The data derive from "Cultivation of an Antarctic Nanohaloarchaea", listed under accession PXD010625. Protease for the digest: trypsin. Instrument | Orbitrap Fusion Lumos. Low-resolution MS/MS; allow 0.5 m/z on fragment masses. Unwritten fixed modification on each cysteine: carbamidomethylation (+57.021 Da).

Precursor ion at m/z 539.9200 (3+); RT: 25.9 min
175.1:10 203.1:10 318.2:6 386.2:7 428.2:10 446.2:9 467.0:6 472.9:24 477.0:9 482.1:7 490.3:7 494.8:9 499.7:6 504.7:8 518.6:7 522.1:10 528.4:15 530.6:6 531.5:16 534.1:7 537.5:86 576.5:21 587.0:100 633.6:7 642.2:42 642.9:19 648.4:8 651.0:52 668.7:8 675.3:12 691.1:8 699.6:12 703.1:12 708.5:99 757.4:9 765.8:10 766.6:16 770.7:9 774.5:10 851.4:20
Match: SDDQVENALAERDR (99%)
Modifications: none | Chemical formula: C63H104N22O28 | Backbone bonds with an ion: 6 of 13 | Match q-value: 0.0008 | Observed mass: 1616.738 Da | Residues whose order the peaks leave open: Q4-V5, E6-A10, E11-D13
Marked peaks: 175.1 [y1], 203.1 [b2], 318.2 [b3], 428.2 [b4-H2O or y3-H2O], 446.2 [y3 or b4], 472.9 [y8++ or y12+++], 522.1 [b10++], 534.1 [precursor-H2O+++], 537.5 [y9++], 587.0 [y10++ or b11++], 651.0 [y11++], 708.5 [y12++], 765.8 [y13++]